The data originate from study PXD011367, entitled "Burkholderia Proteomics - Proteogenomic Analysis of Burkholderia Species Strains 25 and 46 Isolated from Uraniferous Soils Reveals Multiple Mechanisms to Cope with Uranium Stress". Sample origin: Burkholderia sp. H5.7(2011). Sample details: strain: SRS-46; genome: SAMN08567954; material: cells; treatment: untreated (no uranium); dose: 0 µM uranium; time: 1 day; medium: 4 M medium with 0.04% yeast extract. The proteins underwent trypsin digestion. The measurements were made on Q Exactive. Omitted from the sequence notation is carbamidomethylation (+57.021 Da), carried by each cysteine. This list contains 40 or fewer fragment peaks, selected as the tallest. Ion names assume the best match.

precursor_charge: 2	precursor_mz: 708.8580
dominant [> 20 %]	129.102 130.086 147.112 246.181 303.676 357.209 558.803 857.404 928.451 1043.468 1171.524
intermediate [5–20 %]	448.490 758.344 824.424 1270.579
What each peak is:
1043.468 → b10
558.803 → y10++
147.112 → y1
1171.524 → b11
130.086 → y1-NH3
857.404 → b8
357.209 → y3-NH3
246.181 → y2
129.102 → y1-H2O
928.451 → b9
1270.579 → b12
758.344 → b7
What it could be:
* ANDTRAEVADQVK - 99%
PTMs: none
Mass error: +0.7 ppm
Matched intensity: 85%
Backbone bonds with an ion: 7 of 12
Precursor neutral mass: 1415.701 Da
Order taken from the database: A1-D3, T4-E7